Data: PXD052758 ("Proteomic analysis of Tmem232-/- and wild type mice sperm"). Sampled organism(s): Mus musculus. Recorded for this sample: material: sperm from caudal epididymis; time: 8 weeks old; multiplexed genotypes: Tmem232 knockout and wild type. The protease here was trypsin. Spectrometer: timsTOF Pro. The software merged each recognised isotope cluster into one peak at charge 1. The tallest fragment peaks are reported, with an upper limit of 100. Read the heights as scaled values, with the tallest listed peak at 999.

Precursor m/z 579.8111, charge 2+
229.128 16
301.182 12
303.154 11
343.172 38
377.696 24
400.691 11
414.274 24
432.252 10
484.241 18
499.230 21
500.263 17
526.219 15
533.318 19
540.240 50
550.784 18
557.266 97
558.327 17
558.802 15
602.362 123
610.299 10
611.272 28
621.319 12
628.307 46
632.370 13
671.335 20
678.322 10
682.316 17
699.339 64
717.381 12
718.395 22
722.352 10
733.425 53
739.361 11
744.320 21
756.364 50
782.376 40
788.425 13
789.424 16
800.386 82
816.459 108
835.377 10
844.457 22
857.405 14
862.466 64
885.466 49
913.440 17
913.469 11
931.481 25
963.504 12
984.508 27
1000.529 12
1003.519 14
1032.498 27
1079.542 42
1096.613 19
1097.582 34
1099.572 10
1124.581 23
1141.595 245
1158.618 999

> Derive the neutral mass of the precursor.
It is 1157.608 Da, since (m/z − 1.00728) × 2 gives that value.

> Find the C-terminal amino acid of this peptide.
Arginine (R).

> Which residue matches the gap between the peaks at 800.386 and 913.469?
A gap of 113.083 fits leucine or isoleucine (L/I), residue mass 113.084.

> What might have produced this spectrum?
RADVDAATLAR, probability 0.99

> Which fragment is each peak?
229.128: y2-NH3, 343.172: b3, 484.241: b10-NH3²⁺, 540.240: b5-NH3, 557.266: b5, 602.362: y6, 610.299: b6-H2O, 611.272: b6-NH3, 628.307: b6, 682.316: b7-NH3, 699.339: b7, 717.381: y7, 782.376: b8-H2O, 800.386: b8, 816.459: y8, 913.469: b9, 931.481: y9, 984.508: b10, 1158.618: precursor

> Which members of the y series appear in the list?
y6, y7, y8 and y9.

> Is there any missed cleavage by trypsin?
1, located after R1.

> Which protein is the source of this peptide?
Desmin (Des, P31001), residues 211 to 221.

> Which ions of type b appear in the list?
b3, b5, b6, b7, b8, b9 and b10.